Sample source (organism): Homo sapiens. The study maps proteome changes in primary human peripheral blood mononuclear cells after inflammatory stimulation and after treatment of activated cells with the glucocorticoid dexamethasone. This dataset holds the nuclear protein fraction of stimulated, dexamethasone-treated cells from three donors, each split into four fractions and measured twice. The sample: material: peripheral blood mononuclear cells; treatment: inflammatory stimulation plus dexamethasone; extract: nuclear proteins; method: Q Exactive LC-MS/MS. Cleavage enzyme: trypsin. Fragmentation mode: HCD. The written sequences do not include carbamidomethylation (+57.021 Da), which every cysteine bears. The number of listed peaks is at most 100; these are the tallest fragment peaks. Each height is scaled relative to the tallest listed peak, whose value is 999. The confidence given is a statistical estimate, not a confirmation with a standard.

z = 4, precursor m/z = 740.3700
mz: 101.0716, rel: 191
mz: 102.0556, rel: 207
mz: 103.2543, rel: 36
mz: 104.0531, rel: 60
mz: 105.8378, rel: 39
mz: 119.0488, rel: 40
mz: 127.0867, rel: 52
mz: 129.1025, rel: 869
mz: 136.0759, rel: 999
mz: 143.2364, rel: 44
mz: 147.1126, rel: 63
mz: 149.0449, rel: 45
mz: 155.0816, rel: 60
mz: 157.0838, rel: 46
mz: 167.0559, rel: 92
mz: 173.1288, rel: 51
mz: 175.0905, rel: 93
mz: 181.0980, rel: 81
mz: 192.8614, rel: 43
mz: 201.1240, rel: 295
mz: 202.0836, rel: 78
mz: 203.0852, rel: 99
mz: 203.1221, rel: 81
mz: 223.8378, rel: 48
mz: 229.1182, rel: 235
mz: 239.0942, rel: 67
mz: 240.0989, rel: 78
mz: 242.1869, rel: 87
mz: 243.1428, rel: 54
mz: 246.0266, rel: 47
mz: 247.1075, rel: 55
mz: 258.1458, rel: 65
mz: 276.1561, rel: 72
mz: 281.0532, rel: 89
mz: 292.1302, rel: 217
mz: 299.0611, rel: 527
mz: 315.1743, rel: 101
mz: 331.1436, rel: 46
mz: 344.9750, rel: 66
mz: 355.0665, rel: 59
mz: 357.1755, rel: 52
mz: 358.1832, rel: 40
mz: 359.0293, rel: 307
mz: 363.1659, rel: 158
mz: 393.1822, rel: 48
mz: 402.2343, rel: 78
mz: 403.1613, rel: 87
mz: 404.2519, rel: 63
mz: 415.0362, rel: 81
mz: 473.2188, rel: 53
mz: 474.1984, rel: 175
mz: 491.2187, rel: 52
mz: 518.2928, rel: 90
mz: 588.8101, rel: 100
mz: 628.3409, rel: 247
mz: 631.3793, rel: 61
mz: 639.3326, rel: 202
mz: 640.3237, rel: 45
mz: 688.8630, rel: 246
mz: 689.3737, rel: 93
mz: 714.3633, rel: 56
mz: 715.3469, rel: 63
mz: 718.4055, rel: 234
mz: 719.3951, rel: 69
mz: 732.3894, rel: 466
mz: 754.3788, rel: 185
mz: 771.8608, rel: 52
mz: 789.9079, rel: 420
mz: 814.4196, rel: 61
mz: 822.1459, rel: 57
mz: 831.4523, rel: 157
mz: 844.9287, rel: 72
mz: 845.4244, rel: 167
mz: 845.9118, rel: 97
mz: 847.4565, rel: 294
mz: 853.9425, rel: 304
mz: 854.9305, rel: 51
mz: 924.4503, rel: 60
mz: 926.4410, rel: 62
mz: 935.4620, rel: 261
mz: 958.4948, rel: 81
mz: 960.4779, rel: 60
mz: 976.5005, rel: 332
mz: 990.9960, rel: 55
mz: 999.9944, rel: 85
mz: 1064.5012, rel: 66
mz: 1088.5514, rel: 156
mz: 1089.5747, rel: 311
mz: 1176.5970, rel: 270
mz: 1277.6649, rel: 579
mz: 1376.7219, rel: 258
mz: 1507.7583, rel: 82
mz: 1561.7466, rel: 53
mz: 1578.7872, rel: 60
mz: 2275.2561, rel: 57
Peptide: LKTSTSNVEQ(+0.98)YQAMVTSLEESLNKEK (80%); LKTSTSNVEQYQAMVTSLEESLNKEK isolated at M+1 (10%); LKTSTSNVEQYQ(+0.98)AMVTSLEESLNKEK (10%)
Species: Homo sapiens
Ions assigned for the first candidate: 101.0716 is imm Q, 102.0556 is imm E, 104.0531 is imm M, 129.1025 is y1-18, 136.0759 is imm Y, 147.1126 is y1, 173.1288 is VT-28 internal, 175.0905 is AM-28 internal, 201.1240 is VT internal, 202.0836 is SN internal, 203.0852 is AM internal, 229.1182 is VE internal, 242.1869 is b2, 243.1428 is NK internal, 258.1458 is y2-18, 276.1561 is y2, 292.1302 is YQ internal, 331.1436 is QAM internal, 358.1832 is b7-17(2+), 363.1659 is YQA internal, 404.2519 is y3, 518.2928 is y4, 588.8101 is y10(2+), 631.3793 is y5, 639.3326 is y11(2+), 688.8630 is y12(2+), 718.4055 is y6, 732.3894 is b7, 754.3788 is y13(2+), 789.9079 is y14(2+), 814.4196 is b8-17, 831.4523 is b8, 844.9287 is y15-18(2+), 845.4244 is y15-17(2+), 847.4565 is y7, 853.9425 is y15(2+), 926.4410 is b17-18(2+), 935.4620 is b17(2+), 958.4948 is y8-18, 976.5005 is y8, 990.9960 is y17-18(2+), 999.9944 is y17(2+), 1064.5012 is y18(2+), 1089.5747 is y9, 1176.5970 is y10, 1277.6649 is y11, 1376.7219 is y12, 1507.7583 is y13, 1561.7466 is y14-17, 1578.7872 is y14